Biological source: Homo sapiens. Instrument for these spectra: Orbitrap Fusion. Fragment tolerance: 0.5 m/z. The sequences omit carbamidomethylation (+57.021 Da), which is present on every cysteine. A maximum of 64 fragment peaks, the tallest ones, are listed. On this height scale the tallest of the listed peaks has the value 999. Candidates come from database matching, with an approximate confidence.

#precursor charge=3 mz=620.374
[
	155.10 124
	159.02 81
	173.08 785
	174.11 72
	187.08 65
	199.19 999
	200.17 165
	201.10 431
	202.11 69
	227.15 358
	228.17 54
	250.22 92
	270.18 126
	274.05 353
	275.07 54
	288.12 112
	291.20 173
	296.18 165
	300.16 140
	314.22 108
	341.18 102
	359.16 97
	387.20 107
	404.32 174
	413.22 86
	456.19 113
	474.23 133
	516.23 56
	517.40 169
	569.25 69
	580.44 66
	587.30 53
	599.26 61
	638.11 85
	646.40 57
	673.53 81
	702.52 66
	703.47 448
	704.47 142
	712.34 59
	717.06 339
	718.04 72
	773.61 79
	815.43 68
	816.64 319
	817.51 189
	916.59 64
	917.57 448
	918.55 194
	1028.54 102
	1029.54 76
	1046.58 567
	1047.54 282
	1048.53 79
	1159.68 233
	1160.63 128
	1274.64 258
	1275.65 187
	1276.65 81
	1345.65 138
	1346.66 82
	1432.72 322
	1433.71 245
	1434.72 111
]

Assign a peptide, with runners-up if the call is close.
1. ILSISADIETIGEILK(+8)K(+8) (near certain, 99%)

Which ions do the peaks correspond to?
a2	199.19
y9	1046.58
y6	703.47
y8	917.57
b2	227.15
y13(2+)	717.06
y13	1432.72
y7	816.64
y9 13C	1047.54
y11	1274.64
y13 13C	1433.71
y10	1159.68
y8 13C	918.55
y7 13C	817.51
y11 13C	1275.65
y3	404.32
y2	291.20
y4	517.40
b3-H2O	296.18
y6 13C	704.47
y12	1345.65
y10 13C	1160.63
y1	155.10
b3	314.22
y3-NH3 or y10(3+)	387.20
y11(2+)	638.11
y12 13C	1346.66
y12(2+)	673.53
y14(2+)	773.61
y10(2+)	580.44
y5	646.40
y14(3+)	516.23

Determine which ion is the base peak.
The signal at m/z 199.19 corresponds to a2, namely the first 2 residues (IL), charge 1+, minus CO.

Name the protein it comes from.
Heterogeneous nuclear ribonucleoprotein K (HNRNPK, P61978), residues 87 to 103.